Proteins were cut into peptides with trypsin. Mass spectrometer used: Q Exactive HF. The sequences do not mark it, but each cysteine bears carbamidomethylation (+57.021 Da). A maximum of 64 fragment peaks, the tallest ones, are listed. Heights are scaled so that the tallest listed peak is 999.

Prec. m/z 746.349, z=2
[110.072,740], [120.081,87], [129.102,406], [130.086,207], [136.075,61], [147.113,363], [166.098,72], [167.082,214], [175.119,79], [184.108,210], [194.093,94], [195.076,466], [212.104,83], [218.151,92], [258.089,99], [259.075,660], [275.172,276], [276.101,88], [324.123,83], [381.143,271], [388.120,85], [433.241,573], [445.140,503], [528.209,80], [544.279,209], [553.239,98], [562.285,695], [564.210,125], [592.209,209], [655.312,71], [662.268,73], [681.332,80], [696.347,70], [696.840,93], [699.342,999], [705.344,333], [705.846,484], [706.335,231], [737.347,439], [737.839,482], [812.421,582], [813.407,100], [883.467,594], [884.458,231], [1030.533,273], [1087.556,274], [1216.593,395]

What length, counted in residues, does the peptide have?
Residues: 14.

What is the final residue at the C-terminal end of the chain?
K, that is, lysine.

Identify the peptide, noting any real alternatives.
#1 QM(ox)EGFALHEGTGAK (99%)

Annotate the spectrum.
110.07: Imm-H, 120.08: Imm-F, 129.10: y1-H2O+, 130.09: y1-NH3+, 147.11: y1+, 212.10: b2-CH4SO+, 218.15: y2+, 258.09: b2-H2O+, 259.08: b2-NH3+, 275.17: y3+, 276.10: b2+, 388.12: b3-NH3+, 433.24: y5+, 445.14: b4-NH3+, 544.28: y11++, 562.29: y6+, 592.21: b5-NH3+, 662.27: b6-H2O+, 681.33: y7-H2O+, 699.34: y7+, 737.35: precursor-H2O++, 737.84: precursor-NH3++, 812.42: y8+, 883.47: y9+, 1030.53: y10+, 1087.56: y11+, 1216.59: y12+

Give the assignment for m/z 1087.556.
m/z 1087.556 = y11+; the last 11 residues (GFALHEGTGAK), charge 1+.

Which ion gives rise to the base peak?
Ion: y7+. m/z: 699.342. Corresponds to the last 7 residues (HEGTGAK), charge 1+.

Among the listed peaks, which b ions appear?
b2.

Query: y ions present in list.
y1, y2, y3, y5, y6, y7, y8, y9, y10, y11 and y12.